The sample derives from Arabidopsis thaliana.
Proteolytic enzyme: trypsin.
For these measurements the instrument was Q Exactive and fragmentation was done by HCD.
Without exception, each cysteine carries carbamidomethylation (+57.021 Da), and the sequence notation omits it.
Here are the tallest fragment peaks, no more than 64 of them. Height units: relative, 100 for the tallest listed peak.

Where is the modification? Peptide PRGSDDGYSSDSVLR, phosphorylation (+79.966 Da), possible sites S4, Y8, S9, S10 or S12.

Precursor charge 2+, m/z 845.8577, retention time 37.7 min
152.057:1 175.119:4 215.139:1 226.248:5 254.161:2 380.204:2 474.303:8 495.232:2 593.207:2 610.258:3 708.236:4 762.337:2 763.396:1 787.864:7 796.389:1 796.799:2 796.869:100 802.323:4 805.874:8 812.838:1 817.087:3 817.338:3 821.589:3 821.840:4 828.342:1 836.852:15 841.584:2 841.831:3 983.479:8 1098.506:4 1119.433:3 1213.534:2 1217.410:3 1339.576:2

b6 at 708.236, y9 at 983.479 and y10 at 1098.506 can be explained by S4 but not by Y8. b6 at 708.236, y9 at 983.479 and y10 at 1098.506 can be matched with the modification on S4, but not with it on S9. Ion evidence (b6 at 708.236, y9 at 983.479 and y10 at 1098.506) fits S4, not S10. The site of modification is S4; the peptide is PRGS(+79.97)DDGYSSDSVLR.

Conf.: high, 99%
What each peak is:
175.119 y1
254.161 b2
380.204 b4-H3PO4
474.303 y4
495.232 b5-H3PO4
593.207 b5
610.258 b6-H3PO4
708.236 b6
763.396 y7
796.869 prec-H3PO4^2
836.852 prec-H2O^2
983.479 y9
1098.506 y10
1119.433 b11-H3PO4
1213.534 y11
1217.410 b11
1339.576 y13-H3PO4